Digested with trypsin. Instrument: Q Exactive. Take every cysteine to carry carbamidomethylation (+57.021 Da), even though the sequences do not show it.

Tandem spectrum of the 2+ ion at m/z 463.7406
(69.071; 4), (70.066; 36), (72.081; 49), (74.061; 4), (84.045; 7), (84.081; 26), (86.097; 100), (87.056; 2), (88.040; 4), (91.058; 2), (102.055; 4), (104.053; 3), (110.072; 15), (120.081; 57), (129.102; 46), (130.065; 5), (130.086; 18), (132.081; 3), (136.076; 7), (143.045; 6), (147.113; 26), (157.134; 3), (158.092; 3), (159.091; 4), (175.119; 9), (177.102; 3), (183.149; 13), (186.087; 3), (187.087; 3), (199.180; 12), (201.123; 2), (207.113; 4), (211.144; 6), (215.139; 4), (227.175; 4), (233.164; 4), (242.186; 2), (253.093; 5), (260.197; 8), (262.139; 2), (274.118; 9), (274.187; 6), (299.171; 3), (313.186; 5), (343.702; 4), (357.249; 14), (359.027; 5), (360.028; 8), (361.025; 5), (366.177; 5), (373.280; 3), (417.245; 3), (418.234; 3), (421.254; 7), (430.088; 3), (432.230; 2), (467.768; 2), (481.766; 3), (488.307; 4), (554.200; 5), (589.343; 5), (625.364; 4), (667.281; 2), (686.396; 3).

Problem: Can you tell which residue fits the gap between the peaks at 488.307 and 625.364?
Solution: The observed gap, 137.057, agrees with the residue mass of histidine (H), 137.059.

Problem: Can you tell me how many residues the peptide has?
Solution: 7 residues in total.

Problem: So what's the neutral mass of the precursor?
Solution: Subtract 1.00728 from the m/z and multiply the result by 2: 925.467 Da.

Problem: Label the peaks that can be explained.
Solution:
imm K-NH3: 84.08
imm L/I: 86.10
a1: 88.04
imm H: 110.07
y1-H2O: 129.10
y1-NH3: 130.09
y1: 147.11
imm W: 159.09
y2-H2O: 242.19
y2: 260.20
a2: 274.12
y5++: 313.19
internal HDI: 366.18
y3: 373.28
y4: 488.31
b4: 554.20
y5: 625.36
b5: 667.28

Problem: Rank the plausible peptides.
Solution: DWHDILK - very strong

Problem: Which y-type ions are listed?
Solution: y1, y2, y3, y4 and y5.

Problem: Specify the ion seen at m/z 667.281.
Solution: That peak, m/z 667.281, is b5: the first 5 residues (DWHDI), charge 1+.